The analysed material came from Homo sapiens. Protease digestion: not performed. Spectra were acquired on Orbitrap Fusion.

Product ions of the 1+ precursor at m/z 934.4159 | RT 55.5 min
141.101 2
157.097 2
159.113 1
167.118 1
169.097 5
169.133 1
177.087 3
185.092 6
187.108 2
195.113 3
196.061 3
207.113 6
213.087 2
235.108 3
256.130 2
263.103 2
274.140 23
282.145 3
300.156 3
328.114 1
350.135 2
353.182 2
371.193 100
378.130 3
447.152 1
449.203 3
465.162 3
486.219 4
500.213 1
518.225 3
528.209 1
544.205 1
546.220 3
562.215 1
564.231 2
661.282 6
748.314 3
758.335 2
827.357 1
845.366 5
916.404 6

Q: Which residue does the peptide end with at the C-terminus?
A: Alanine [A].

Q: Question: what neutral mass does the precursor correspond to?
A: Take the m/z, subtract 1.00728, multiply what remains by 1, and you get 933.409 Da.

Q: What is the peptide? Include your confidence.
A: VSFDDPPSA 0.99

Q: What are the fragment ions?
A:
mz,ion
371.193,y(4)
274.140,y(3)
661.282,b(6)
185.092,int PS
916.404,parent-H2O
207.113,int SF-CO
845.366,b(8)
486.219,y(5)
378.130,int FDD
177.087,y(2)
282.145,int PPS
195.113,int PP
748.314,y(7)
465.162,int SFDD
235.108,int SF
449.203,b(4)
546.220,b(5)-H2O
353.182,y(4)-H2O
350.135,int SFD
758.335,b(7)
157.097,int PS-CO
564.231,b(5)
187.108,b(2)
213.087,int DP
263.103,int FD
256.130,y(3)-H2O
827.357,b(8)-H2O
328.114,int DDP
167.118,int PP-CO
159.113,a(2)

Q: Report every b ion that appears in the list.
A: b2, b4, b5, b6, b7 and b8.

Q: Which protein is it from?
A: RNA-binding protein FUS (FUS, P35637), residues 339 to 347; the same sequence is also encoded elsewhere (other genes: 1).

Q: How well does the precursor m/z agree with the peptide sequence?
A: Calculated m/z 934.4153 implies an error of +0.7 ppm.